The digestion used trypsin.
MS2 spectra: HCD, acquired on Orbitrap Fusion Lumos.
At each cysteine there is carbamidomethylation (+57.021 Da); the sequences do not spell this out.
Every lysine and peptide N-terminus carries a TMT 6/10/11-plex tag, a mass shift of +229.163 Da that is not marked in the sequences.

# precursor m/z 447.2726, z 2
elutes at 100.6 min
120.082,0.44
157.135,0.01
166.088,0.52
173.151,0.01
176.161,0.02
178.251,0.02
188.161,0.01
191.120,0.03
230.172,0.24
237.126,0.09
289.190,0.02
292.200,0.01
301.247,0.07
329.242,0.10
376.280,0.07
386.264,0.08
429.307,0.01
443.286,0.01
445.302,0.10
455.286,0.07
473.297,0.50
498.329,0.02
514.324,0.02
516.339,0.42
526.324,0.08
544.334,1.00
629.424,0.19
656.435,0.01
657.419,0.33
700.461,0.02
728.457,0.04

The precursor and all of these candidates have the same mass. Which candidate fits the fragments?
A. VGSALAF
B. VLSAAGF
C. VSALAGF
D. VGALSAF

VGSALAF, labeled A. The b and y ion matches total 8 for A, 3 for B, 3 for C and 6 for D.

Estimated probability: 99%
Explained peaks: 120.08 -> F immonium, 166.09 -> y1, 230.17 -> cleaved tag, 237.13 -> y2, 301.25 -> a1, 329.24 -> b1, 386.26 -> b2, 445.30 -> a3, 455.29 -> b3-H2O, 473.30 -> b3, 516.34 -> a4, 526.32 -> b4-H2O, 544.33 -> b4, 629.42 -> a5, 657.42 -> b5, 700.46 -> a6, 728.46 -> b6